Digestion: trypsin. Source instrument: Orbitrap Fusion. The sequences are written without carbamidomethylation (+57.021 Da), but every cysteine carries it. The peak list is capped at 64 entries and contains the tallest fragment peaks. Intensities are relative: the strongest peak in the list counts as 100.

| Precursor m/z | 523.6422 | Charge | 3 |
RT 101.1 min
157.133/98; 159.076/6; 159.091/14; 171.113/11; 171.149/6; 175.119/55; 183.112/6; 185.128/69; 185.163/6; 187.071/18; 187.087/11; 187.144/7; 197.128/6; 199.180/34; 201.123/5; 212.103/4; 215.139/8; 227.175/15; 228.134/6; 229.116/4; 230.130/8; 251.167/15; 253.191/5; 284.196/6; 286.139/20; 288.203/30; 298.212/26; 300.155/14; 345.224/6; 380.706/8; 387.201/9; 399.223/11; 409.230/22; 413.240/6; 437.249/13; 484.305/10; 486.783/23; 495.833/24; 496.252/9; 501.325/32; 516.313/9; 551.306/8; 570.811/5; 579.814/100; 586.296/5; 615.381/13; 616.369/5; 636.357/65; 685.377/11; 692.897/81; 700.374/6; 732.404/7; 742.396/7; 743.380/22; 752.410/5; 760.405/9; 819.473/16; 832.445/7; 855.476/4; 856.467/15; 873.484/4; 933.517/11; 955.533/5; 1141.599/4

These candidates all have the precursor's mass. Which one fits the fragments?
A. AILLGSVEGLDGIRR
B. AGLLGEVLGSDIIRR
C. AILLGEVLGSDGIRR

AILLGEVLGSDGIRR, listed as C. Totals of matched b and y ions: 9 for A, 1 for B and 14 for C.

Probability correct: 99%
Ions assigned: 157.133 [a2+], 159.076 [internal GE-CO], 171.113 [internal LG], 175.119 [y1+], 185.128 [b2+], 187.071 [internal GE], 199.180 [internal IL-CO], 201.123 [internal EV-CO], 227.175 [internal IL], 229.116 [internal EV], 251.167 [y4++], 284.196 [internal LLG], 286.139 [internal GEV], 298.212 [b3+], 300.155 [internal LGE], 380.706 [y7++], 399.223 [internal LGEV], 413.240 [internal LLGE], 437.249 [y8++], 486.783 [y9++], 501.325 [y4+], 551.306 [y10++], 570.811 [y11-H2O++], 579.814 [y11++], 636.357 [y12++], 685.377 [y6-H2O+], 692.897 [y13++], 742.396 [y7-H2O+], 743.380 [y7-NH3+], 760.405 [y7+], 855.476 [y8-H2O+], 856.467 [y8-NH3+], 873.484 [y8+], 955.533 [y9-NH3+], 1141.599 [y11-NH3+]